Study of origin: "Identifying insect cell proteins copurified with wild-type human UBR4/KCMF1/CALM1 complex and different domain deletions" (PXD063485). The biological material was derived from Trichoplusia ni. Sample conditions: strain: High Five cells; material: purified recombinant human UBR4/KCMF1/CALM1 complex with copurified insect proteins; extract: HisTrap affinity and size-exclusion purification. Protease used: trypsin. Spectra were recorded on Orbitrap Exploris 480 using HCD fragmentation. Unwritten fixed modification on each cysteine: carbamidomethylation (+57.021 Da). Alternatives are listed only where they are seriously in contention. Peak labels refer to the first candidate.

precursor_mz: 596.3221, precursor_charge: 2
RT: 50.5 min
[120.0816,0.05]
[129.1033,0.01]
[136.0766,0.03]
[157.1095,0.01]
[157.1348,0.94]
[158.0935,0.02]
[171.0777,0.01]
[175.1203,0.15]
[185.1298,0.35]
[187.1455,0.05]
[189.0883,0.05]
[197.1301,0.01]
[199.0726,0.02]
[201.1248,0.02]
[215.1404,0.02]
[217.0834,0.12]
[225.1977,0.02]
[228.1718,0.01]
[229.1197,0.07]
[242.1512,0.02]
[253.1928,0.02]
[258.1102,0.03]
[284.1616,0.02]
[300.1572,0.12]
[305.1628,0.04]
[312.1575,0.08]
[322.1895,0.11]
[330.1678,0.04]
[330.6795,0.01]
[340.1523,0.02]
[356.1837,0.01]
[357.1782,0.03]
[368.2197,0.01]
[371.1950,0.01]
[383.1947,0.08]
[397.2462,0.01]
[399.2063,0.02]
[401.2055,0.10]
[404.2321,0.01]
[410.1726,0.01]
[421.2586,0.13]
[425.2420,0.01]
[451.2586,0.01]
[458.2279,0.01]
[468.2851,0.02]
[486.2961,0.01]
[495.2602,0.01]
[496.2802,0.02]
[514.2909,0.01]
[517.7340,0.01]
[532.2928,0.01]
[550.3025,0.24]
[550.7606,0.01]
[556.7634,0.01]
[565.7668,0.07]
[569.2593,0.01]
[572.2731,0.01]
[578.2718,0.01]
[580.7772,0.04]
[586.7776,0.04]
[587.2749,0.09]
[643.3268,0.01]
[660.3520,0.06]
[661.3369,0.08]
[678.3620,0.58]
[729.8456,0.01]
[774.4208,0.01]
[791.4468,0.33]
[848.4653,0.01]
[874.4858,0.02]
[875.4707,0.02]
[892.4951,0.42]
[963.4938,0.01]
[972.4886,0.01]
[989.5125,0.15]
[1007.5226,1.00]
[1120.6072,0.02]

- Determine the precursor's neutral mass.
  1190.630 Da, the result of (m/z minus 1.00728) times 2.

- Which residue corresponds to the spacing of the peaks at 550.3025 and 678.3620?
  The gap comes to 128.0595. The residue that fits is glutamine (Q), residue mass 128.0586.

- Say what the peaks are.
  - 175.1203: y1
- 322.1895: y2
- 421.2586: y3
- 550.3025: y4
- 678.3620: y5
- 791.4468: y6
- 892.4951: y7
- 1007.5226: y8
- 1120.6072: y9
- 185.1298: b2
- 300.1572: b3
- 401.2055: b4
- 514.2909: b5
- 157.1095: y1-H2O
- 158.0935: y1-NH3
- 305.1628: y2-NH3
- 404.2321: y3-NH3
- 532.2928: y4-H2O
- 660.3520: y5-H2O
- 661.3369: y5-NH3
- 330.6795: y5-H2O^2+
- 774.4208: y6-NH3
- 874.4858: y7-H2O
- 875.4707: y7-NH3
- 989.5125: y8-H2O
- 495.2602: y8-H2O^2+
- 383.1947: b4-H2O
- 496.2802: b5-H2O
- 157.1348: a2
- 486.2961: a5
- 187.1455: int(TL-CO)
- 189.0883: int(DT-CO)
- 197.1301: int(TL-H2O)
- 199.0726: int(DT-H2O)
- 201.1248: int(LD-CO)
- 215.1404: int(TL)
- 217.0834: int(DT)
- 229.1197: int(LD)
- 242.1512: int(LQ)
- 258.1102: int(QE)
- 312.1575: int(LDT-H2O)
- 330.1678: int(LDT)
- 357.1782: int(QEV)
- 371.1950: int(LQE)
- 458.2279: int(DTLQ)
- 120.0816: imm. F

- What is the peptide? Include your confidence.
  ALDTLQEVFR
Confidence: very strong, 99%
Could also be: none

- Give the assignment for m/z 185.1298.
  Identity of m/z 185.1298: b2 - the first 2 residues (AL), charge 1+.